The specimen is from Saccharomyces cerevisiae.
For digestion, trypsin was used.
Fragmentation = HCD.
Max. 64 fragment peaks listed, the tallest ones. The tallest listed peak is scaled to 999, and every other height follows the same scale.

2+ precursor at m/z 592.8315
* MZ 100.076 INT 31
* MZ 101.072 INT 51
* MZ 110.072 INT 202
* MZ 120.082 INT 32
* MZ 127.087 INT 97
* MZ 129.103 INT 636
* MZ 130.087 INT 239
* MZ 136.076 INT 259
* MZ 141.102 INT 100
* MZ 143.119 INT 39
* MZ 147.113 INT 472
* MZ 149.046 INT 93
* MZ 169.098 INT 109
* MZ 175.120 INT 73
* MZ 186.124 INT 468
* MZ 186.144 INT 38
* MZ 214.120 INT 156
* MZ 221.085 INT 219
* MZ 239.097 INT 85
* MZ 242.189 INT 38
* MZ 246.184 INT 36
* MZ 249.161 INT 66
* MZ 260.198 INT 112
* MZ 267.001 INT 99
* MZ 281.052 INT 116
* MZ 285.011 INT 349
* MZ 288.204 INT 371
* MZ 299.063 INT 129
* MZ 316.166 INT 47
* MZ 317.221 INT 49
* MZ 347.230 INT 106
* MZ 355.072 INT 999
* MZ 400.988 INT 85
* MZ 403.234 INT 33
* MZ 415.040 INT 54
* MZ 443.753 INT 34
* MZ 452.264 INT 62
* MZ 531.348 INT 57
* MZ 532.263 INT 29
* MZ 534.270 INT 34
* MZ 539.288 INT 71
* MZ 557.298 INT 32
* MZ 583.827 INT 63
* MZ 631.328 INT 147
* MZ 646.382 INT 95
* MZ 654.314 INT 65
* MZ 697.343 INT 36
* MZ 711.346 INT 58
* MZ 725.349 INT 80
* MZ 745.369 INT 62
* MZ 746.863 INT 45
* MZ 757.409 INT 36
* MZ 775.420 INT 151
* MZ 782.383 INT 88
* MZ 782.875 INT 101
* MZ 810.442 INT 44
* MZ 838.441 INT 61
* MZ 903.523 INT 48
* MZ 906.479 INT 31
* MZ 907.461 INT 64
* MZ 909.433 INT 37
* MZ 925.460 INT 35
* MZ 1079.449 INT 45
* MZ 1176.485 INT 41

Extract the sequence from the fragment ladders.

The neutral mass calculated from the precursor m/z 592.8315 and charge 2+ is 1183.648 Da.

We read the y series from the C-terminus, starting from water plus a proton (19.018):
y1 147.113: +128.095 = K
y2 260.198: +113.085 = L/I
y3 347.230: +87.032 = S
y5 531.348: +184.118 = a gap (could be A + L/I, in either order)
y6 646.382: +115.034 = D
y7 775.420: +129.038 = E
y8 903.523: +128.103 = K
From the last y ion to the intact peptide (MH+): 281.13 = residues left unassigned

b-ion ladder, read starting at the N-terminus, from a single proton (1.007):
b 539.288: +538.281 = residues left unassigned
b 654.314: +115.026 = D
b 725.349: +71.035 = A
b 838.441: +113.092 = L/I
b 925.460: +87.019 = S
Step from the last b ion to MH+ less water: 241.19 = a gap (could be K + L/I, in either order)

These singly charged ions give only part of the sequence: [281.13]KEDALSLK. Leu and Ile weigh the same, so both are written L.

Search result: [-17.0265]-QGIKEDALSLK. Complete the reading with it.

- [-17.0265]-QGI: calculated 281.138, observed 281.13
Its calculated mass is 1183.645 Da, and the precursor gives 1183.648.

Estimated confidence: 99%
What each peak is:
ion	m/z
immonium Q	101.07
y1-H2O+	129.10
y1-NH3+	130.09
y1+	147.11
y2-H2O+	242.19
y2+	260.20
y3+	347.23
y8-NH3++	443.75
y8++	452.26
y5+	531.35
b5+	539.29
p-H2O++	583.83
y6+	646.38
b6+	654.31
b7+	725.35
y7-H2O+	757.41
y7+	775.42
a8+	810.44
b8+	838.44
y8+	903.52
b9-H2O+	907.46
b9+	925.46